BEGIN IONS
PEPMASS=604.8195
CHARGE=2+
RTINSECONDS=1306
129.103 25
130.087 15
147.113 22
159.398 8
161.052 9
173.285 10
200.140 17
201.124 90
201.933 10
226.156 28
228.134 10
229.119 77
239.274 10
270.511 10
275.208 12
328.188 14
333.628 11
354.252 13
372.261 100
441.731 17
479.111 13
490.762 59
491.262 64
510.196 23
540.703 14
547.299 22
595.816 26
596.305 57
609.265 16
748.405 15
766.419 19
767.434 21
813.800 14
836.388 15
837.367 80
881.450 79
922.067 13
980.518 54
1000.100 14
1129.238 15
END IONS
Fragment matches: 147.113 -> y1 | 275.208 -> y2 | 372.261 -> y3 | 766.419 -> y6 | 881.450 -> y7 | 980.518 -> y8 | 490.762 -> y8 2+ | 547.299 -> y9 2+ | 229.119 -> b2 | 328.188 -> b3 | 837.367 -> b7 | 129.103 -> y1-H2O | 130.087 -> y1-NH3 | 354.252 -> y3-H2O | 748.405 -> y6-H2O | 201.124 -> a2 | 595.816 -> p-H2O 2+ | 596.305 -> p-NH3 2+ | 226.156 -> internal-PK | 510.196 -> internal-DQHE | 491.262 -> y8 2+ M+1
Putative IDs:
1) N[+0.9840]LVDQHEPKK, high, 99%
Mods: deamidation on N1
Mass error: +3.9 ppm
Matched intensity: 78%
Bonds covered: 7 of 9
Protein: Small RNA 2'-O-methyltransferase (HENMT1, Q5T8I9)
Species: Homo sapiens
Precursor neutral mass: 1207.624 Da
Stretches of unproven order: Q5-E7

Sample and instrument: organism=Homo sapiens. The proteins underwent trypsin digestion. Precursor fragmentation: HCD.